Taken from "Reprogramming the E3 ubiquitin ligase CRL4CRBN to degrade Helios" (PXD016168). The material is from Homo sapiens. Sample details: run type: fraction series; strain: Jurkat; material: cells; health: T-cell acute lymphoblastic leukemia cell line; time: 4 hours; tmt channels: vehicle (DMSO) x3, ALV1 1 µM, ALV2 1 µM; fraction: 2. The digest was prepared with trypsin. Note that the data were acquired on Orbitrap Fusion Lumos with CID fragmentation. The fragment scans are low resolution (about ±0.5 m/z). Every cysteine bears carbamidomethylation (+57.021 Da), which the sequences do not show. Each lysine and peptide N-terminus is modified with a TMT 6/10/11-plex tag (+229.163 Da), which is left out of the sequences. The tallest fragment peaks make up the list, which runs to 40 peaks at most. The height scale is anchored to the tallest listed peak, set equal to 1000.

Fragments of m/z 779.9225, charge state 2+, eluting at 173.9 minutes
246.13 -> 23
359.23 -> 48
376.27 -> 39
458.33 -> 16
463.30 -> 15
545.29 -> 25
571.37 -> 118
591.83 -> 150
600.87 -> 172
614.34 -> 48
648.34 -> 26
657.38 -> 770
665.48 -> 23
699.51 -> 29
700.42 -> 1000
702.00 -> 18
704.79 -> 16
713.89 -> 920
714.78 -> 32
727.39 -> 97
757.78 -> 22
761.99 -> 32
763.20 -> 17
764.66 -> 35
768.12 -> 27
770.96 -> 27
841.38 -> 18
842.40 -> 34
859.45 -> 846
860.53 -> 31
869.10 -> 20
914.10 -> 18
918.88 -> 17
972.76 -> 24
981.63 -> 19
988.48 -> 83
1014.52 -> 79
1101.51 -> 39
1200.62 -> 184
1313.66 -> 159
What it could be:
* DLLEPGCSVLLN: 99%
Chemical formula: C65[13C]4H116N15[15N]O22S
Precursor error: +1.9 ppm
Explained intensity: 50%
Bonds covered: 5 of 11
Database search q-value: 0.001
Source protein: 26S proteasome regulatory subunit 4 (PSMC1, P62191)
Location: 142-153
Protein's organism: Homo sapiens
Termini: one end was not made by the enzyme
Order not fixed by the main ion series: D1-L3, P5-C7, S8-V9, L11-N12
Annotated peaks: 700.42 (b_4); 859.45 (y_8); 1200.62 (b_9); 1313.66 (b_10); 571.37 (b_3); 988.48 (y_9); 1014.52 (b_7); 359.23 (y_3); 842.40 (y_8-NH3); 860.53 (y_8 13C); 770.96 (precursor-H2O++); 545.29 (y_5); 246.13 (y_2); 841.38 (y_8-H2O)